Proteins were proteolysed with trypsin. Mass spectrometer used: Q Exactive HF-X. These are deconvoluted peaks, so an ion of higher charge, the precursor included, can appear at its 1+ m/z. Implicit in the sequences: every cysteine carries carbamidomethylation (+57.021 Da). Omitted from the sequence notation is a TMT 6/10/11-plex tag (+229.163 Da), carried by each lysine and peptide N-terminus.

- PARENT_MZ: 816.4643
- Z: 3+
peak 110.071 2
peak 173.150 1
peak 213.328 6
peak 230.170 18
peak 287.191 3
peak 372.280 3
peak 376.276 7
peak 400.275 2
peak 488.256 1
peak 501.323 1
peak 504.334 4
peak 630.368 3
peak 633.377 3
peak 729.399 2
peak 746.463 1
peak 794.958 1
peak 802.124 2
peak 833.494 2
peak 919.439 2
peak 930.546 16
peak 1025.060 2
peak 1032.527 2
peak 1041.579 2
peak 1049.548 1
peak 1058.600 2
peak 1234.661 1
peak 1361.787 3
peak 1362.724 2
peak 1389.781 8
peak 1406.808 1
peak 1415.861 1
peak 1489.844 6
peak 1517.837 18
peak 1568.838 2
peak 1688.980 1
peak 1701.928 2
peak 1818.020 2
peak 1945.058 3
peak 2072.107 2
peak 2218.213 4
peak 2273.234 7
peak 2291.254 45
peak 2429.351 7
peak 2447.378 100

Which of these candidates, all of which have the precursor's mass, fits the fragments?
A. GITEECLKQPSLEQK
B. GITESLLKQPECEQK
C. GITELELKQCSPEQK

A, GITEECLKQPSLEQK.

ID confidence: 0.99
Peak annotations: y1 376.276; y2 504.334; y3 633.377; y4 746.463; y5 833.494; y6 930.546; y7 1058.600; y8 1415.861; y10 1688.980; y11 1818.020; b1 287.191; b2 400.275; b3 501.323; b4 630.368; b6 919.439; b7 1032.527; b8 1389.781; b9 1517.837; b11 1701.928; b14 2072.107; y7-NH3 1041.579; a2 372.280; a8 1361.787; a9 1489.844; prec 2447.378; cleaved tag 230.170